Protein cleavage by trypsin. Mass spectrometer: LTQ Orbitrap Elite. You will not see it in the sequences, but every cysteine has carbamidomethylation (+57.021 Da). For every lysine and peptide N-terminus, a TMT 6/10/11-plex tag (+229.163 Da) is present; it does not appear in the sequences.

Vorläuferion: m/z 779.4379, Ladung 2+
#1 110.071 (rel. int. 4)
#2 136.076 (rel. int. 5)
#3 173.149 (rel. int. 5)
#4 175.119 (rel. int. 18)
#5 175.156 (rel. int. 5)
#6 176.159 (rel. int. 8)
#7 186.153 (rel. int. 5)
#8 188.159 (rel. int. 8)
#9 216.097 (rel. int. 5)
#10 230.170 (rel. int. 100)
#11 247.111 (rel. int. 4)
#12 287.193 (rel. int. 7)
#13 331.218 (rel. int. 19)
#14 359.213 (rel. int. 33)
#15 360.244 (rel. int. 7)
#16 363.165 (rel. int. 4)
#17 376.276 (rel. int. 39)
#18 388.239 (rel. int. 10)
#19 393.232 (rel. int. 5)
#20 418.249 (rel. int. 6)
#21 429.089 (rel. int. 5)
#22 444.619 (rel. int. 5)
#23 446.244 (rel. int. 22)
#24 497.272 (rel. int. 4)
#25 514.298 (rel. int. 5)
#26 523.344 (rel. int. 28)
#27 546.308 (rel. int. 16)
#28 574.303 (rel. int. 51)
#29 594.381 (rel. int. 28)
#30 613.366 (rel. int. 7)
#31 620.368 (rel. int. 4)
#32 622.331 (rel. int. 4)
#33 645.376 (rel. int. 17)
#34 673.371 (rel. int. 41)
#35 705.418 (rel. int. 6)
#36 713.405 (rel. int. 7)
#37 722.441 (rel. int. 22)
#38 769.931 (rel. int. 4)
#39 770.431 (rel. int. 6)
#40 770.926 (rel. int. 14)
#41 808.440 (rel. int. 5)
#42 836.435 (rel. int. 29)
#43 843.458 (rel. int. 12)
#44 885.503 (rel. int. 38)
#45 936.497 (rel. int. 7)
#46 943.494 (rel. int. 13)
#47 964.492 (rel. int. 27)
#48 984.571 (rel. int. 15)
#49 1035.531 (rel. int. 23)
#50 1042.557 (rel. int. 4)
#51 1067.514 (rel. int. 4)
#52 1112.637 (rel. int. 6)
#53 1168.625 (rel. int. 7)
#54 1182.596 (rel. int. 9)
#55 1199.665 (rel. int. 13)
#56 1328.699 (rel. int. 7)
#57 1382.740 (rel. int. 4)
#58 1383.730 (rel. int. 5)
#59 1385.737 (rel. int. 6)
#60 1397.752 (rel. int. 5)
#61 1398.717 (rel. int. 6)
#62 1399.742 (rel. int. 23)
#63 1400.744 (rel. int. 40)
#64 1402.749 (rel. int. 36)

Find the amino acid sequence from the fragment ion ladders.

Converting the precursor at m/z 779.4379 (2+) to neutral mass gives 1556.861 Da.

y-ion series, C-terminus onward, starting at 19.018 (water plus a proton):
y1 376.276: +357.258 = K(+229.16)
y2 523.344: +147.068 = F
y3 594.381: +71.037 = A
y4 722.441: +128.060 = Q
y5 885.503: +163.062 = Y
y6 984.571: +99.068 = V
y7 1112.637: +128.066 = Q
y8 1199.665: +87.028 = S
Beyond the last y ion, up to the whole peptide (MH+): 358.20 = E with the terminal +229.16

b ladder, starting at 1.007 for a proton, read from the N-terminus:
b1 359.213: +358.206 = E with the terminal +229.16
b2 446.244: +87.031 = S
b3 574.303: +128.059 = Q
b4 673.371: +99.068 = V
b5 836.435: +163.064 = Y
b6 964.492: +128.057 = Q
b7 1035.531: +71.039 = A
b8 1182.596: +147.065 = F
The last b ion falls 357.26 short of MH+ minus water, which corresponds to K(+229.16)

Peptide: ESQVYQAFK | calculated mass: 1556.860 Da.

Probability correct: 99%
Peaks accounted for:
376.276 → y1
523.344 → y2
594.381 → y3
722.441 → y4
885.503 → y5
984.571 → y6
1112.637 → y7
1199.665 → y8
359.213 → b1
446.244 → b2
574.303 → b3
673.371 → b4
836.435 → b5
964.492 → b6
1035.531 → b7
1182.596 → b8
705.418 → y4-NH3
331.218 → a1
418.249 → a2
546.308 → a3
645.376 → a4
808.440 → a5
936.497 → a6
770.431 → precursor-H2O^2
770.926 → precursor-NH3^2
216.097 → internal SQ
363.165 → internal YQA
136.076 → Y immonium
230.170 → intact tag